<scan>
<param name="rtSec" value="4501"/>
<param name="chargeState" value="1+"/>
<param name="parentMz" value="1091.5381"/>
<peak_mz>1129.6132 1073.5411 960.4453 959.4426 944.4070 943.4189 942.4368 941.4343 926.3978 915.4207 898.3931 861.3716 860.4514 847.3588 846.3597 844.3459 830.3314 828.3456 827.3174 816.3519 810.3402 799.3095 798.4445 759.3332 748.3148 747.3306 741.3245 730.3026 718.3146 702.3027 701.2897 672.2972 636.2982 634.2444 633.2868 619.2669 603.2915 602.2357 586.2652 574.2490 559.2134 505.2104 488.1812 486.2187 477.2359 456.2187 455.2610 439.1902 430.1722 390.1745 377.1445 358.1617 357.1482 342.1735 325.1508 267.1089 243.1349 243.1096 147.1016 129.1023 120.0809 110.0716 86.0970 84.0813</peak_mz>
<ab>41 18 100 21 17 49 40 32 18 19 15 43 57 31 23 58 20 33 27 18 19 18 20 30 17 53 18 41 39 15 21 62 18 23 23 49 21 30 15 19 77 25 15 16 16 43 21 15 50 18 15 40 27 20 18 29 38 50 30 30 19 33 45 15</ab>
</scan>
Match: IEDFNQNVL
Confidence: 0.99
Modifications: none
Elemental formula: C48H74N12O17
Theoretical neutral mass: 1090.5295 Da
Cleavages seen: 6 of 8
Taxon: Homo sapiens
Precursor neutral mass: 1090.531 Da
Peak labels: immonium L/I (86.10) | immonium F (120.08) | b(2) (243.13) | b(3) (358.16) | int DFN (377.14) | int FNQ (390.17) | y(4)-H2O (455.26) | int NQNV (456.22) | b(5)-NH3 (602.24) | b(5) (619.27) | b(6)-NH3 (730.30) | b(6) (747.33) | b(7)-NH3 (844.35) | b(7) (861.37) | b(8)-H2O (942.44) | b(8)-NH3 (943.42) | b(8) (960.45) | prec-H2O (1073.54)

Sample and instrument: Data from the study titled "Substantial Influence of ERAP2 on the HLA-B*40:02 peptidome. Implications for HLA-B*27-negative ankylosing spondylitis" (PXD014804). The sample under study is from Homo sapiens. The sample: strain: HMy2.C1R transfected with HLA-B*40:02; material: B lymphoblastoid cells; extract: HLA class I-bound peptides (W6/32 immunoaffinity, acid elution). Sample preparation did not include digestion with a protease. Instrument and fragmentation method: Q Exactive, HCD.